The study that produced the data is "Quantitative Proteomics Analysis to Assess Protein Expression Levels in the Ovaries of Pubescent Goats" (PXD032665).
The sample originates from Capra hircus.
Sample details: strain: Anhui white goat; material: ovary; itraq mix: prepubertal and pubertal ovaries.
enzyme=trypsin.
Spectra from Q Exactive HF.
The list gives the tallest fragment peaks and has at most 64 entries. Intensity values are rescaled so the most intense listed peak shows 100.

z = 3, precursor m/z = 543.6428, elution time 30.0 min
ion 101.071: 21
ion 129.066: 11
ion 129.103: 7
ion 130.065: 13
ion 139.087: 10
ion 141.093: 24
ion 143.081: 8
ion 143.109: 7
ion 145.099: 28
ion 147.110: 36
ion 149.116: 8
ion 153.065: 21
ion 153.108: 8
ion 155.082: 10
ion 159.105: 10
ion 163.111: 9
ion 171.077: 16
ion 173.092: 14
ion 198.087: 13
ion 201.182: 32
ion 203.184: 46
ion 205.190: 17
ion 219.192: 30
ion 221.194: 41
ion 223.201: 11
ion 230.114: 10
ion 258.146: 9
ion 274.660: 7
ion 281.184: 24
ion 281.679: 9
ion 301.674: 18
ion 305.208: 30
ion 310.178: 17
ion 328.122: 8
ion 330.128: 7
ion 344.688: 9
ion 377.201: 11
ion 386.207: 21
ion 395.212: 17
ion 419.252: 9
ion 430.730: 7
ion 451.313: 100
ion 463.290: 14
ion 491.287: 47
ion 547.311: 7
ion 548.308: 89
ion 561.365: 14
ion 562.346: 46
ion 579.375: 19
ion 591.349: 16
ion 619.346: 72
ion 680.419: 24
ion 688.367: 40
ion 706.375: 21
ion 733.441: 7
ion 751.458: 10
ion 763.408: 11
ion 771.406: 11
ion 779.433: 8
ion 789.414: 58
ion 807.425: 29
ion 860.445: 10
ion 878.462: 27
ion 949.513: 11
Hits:
1) (itraq8)-WGASTAATQK(itraq8): 99%
Modifications: an iTRAQ 8-plex tag on the N-terminus and an iTRAQ 8-plex tag on K10; Chemical formula: C58[13C]14H117N19[15N]2O21; Theoretical neutral mass: 1627.9143 Da; Backbone bonds with an ion: 9 of 9; Measured neutral mass: 1627.907 Da; Residues the ladder does not order: none
Fragment matches:
ion 101.071: 21 "Q immonium"
ion 129.066: 11 "internal-GA"
ion 129.103: 7 "?"
ion 130.065: 13 "?"
ion 139.087: 10 "?"
ion 141.093: 24 "?"
ion 143.081: 8 "internal-AA"
ion 143.109: 7 "?"
ion 145.099: 28 "?"
ion 147.110: 36 "?"
ion 149.116: 8 "?"
ion 153.065: 21 "?"
ion 153.108: 8 "?"
ion 155.082: 10 "internal-TA-H2O"
ion 159.105: 10 "?"
ion 163.111: 9 "?"
ion 171.077: 16 "?"
ion 173.092: 14 "internal-TA"
ion 198.087: 13 "?"
ion 201.182: 32 "?"
ion 203.184: 46 "?"
ion 205.190: 17 "?"
ion 219.192: 30 "?"
ion 221.194: 41 "?"
ion 223.201: 11 "?"
ion 230.114: 10 "internal-TQ"
ion 258.146: 9 "?"
ion 274.660: 7 "?"
ion 281.184: 24 "?"
ion 281.679: 9 "y2-NH3++"
ion 301.674: 18 "?"
ion 305.208: 30 "?"
ion 310.178: 17 "?"
ion 328.122: 8 "?"
ion 330.128: 7 "?"
ion 344.688: 9 "?"
ion 377.201: 11 "?"
ion 386.207: 21 "?"
ion 395.212: 17 "?"
ion 419.252: 9 "?"
ion 430.730: 7 "?"
ion 451.313: 100 "y1+"
ion 463.290: 14 "a1+"
ion 491.287: 47 "b1+"
ion 547.311: 7 "?"
ion 548.308: 89 "b2+"
ion 561.365: 14 "y2-H2O+"
ion 562.346: 46 "y2-NH3+"
ion 579.375: 19 "y2+"
ion 591.349: 16 "a3+"
ion 619.346: 72 "b3+"
ion 680.419: 24 "y3+"
ion 688.367: 40 "b4-H2O+"
ion 706.375: 21 "b4+"
ion 733.441: 7 "y4-H2O+"
ion 751.458: 10 "y4+"
ion 763.408: 11 "?"
ion 771.406: 11 "?"
ion 779.433: 8 "a5+"
ion 789.414: 58 "b5-H2O+"
ion 807.425: 29 "b5+"
ion 860.445: 10 "b6-H2O+"
ion 878.462: 27 "b6+"
ion 949.513: 11 "b7+"